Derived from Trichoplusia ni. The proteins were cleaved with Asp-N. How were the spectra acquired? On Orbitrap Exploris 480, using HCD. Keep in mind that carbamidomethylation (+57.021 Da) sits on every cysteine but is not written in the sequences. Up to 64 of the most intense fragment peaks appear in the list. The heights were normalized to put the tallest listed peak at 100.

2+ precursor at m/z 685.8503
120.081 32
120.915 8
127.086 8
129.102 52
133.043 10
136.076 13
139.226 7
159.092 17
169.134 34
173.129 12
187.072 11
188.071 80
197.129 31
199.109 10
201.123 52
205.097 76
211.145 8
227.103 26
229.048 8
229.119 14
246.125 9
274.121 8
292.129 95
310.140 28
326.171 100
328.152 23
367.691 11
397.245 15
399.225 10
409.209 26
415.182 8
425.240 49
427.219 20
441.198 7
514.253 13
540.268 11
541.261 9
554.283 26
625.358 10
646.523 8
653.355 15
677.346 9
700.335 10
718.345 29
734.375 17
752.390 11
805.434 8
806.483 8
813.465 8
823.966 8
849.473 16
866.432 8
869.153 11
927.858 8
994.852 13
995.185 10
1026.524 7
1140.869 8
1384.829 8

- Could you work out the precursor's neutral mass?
  Applying (m/z − 1.00728) × 2 yields 1369.686 Da.

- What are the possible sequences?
  DLPVEVPETVSW
Probability: 0.90

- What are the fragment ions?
  326.171,b3
292.129,y2
205.097,y1
201.123,a2
425.240,b4
169.134,int. PV-CO
197.129,int. PV
718.345,y6
310.140,int. PET-H2O
227.103,int. PE
554.283,b5
328.152,int. PET
427.219,int. VPET
159.092,immonium W
397.245,a4
653.355,b6
229.119,b2
514.253,int. PETVS
625.358,a6
199.109,int. PE-CO
700.335,y6-H2O
274.121,y2-H2O
211.145,int. LP

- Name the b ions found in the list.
  b2, b3, b4, b5 and b6.

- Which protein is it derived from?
  SWI/SNF complex subunit SMARCC2 (LOC113499562, A0A7E5W5W6), residues 223 to 234.

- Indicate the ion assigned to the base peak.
  The peak at m/z 326.171 is assigned to b3, which represents the first 3 residues (DLP), charge 1+.

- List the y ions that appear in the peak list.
  y1, y2 and y6.